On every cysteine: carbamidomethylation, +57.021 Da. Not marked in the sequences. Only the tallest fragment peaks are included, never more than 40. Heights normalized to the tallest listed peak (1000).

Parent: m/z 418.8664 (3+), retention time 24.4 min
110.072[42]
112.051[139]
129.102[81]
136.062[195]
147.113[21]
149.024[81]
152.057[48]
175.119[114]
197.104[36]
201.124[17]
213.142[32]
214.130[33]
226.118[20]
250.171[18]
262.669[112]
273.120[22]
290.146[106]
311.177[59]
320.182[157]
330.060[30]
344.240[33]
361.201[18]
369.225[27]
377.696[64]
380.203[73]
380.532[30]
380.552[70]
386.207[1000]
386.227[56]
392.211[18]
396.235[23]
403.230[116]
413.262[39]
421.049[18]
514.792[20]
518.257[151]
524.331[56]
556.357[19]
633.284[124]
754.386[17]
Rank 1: GRLS[Phospho]KDDIDR (high, 99%)
Modifications: phosphorylation on S4 | Elemental formula: C47H84N17O21P | Matched intensity: 64% | Cleavages seen: 6 of 9 | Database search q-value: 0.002 | Protein's organism: Homo sapiens | Residues the ladder does not order: G1-R2, L3-K5
Assignments: y1 at 175.119, y2 at 290.146, y3 at 403.230, y4 at 518.257, y5 at 633.284, b2 at 214.130, y2-NH3 at 273.120, b2-NH3 at 197.104, b4-H3PO4 at 396.235, b5-H3PO4 at 524.331, b5-H3PO4 2+ at 262.669, b6-H3PO4 2+ at 320.182, b7-H3PO4 at 754.386, b7-H3PO4 2+ at 377.696, parent-H3PO4 3+ at 386.207

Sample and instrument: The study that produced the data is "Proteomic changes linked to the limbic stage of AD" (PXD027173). The biological material was derived from Homo sapiens. Experimental condition: material: brain tissue, entorhinal cortex; clinical group: Alzheimer's disease (Braak stage III-IV); extract: Fe(III)-IMAC phosphopeptide enrichment. Digestion enzyme: trypsin. Setup: Q Exactive HF, HCD.